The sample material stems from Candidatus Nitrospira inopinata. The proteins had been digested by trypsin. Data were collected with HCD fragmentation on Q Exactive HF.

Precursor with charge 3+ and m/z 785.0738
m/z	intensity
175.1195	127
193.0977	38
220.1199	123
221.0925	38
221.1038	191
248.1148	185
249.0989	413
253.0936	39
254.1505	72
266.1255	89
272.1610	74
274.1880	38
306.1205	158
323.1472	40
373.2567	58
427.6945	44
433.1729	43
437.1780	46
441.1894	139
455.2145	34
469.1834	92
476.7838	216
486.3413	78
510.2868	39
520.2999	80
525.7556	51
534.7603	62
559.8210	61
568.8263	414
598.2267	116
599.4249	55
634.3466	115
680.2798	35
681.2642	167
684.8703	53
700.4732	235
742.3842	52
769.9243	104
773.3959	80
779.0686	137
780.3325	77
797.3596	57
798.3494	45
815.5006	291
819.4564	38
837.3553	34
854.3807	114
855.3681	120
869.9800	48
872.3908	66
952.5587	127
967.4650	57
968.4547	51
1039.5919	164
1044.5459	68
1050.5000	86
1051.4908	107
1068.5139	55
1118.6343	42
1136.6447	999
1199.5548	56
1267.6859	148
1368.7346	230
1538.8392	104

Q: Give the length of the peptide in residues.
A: The peptide has 21 residues.

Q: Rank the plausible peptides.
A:
#1 QHGYETVGITMPSHDTIIVVR (very high)

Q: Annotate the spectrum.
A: 175.12 [y1] | 193.10 [int. GY-CO] | 221.09 [int. GY] | 248.11 [b2-H2O] | 249.10 [b2-NH3] | 253.09 [int. HD] | 254.15 [int. GIT-H2O] | 266.13 [b2] | 272.16 [int. GIT] | 274.19 [y2] | 306.12 [b3-NH3] | 323.15 [b3] | 373.26 [y3] | 427.69 [b8-H2O++] | 437.18 [int. PSHD] | 469.18 [b4-NH3] | 476.78 [y8++] | 486.34 [y4] | 520.30 [y9++] | 534.76 [b10-H2O++] | 559.82 [y10-H2O++] | 568.83 [y10++] | 598.23 [b5-NH3] | 599.42 [y5] | 634.35 [y11++] | 684.87 [y12++] | 700.47 [y6] | 742.38 [y20+++] | 769.92 [y14++] | 779.07 [precursor-H2O+++] | 797.36 [b7-H2O] | 798.35 [b7-NH3] | 815.50 [y7] | 819.46 [y15++] | 854.38 [b8-H2O] | 855.37 [b8-NH3] | 869.98 [y16++] | 872.39 [b8] | 952.56 [y8] | 967.47 [b9-H2O] | 968.45 [b9-NH3] | 1039.59 [y9] | 1044.55 [y19++] | 1068.51 [b10-H2O] | 1118.63 [y10-H2O] | 1136.64 [y10] | 1199.55 [b11-H2O] | 1267.69 [y11] | 1368.73 [y12] | 1538.84 [y14]